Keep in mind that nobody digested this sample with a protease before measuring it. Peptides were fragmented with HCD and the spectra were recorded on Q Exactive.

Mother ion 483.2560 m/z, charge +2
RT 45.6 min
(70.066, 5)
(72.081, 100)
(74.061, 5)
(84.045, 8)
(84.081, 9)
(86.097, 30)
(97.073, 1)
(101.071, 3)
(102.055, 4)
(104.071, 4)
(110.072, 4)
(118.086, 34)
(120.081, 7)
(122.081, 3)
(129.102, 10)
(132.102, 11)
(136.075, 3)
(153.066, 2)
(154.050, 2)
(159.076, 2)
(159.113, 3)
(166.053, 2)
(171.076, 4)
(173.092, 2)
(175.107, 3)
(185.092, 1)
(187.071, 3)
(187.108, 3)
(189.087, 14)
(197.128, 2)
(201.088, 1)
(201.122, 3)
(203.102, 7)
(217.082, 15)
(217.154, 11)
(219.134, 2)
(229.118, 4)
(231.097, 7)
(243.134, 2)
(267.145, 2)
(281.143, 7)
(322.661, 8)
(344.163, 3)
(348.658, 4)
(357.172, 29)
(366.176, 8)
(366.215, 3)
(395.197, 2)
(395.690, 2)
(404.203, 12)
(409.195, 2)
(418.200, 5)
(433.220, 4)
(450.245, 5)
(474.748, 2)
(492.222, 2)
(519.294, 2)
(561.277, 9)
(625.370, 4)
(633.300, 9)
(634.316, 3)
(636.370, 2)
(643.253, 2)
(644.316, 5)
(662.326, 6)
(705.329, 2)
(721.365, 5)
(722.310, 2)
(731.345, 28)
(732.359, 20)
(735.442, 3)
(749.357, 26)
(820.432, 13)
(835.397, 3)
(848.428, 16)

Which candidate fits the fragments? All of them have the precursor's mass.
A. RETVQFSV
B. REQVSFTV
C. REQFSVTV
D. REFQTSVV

REFQTSVV, labeled D.

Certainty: 99%
Peak annotations: 72.081: Imm-V | 74.061: Imm-T | 84.045: Imm-E-H2O | 101.071: Imm-Q | 102.055: Imm-E | 118.086: y1 | 120.081: Imm-F | 159.113: internal-SV-CO | 171.076: internal-TS-H2O | 187.108: internal-SV | 189.087: internal-TS | 217.154: y2 | 281.143: b4++ | 322.661: b5-H2O++ | 366.176: b6-H2O++ | 433.220: b3 | 474.748: parent-NH3++ | 561.277: b4 | 644.316: b5-H2O | 662.326: b5 | 721.365: a6 | 731.345: b6-H2O | 749.357: b6 | 820.432: a7 | 848.428: b7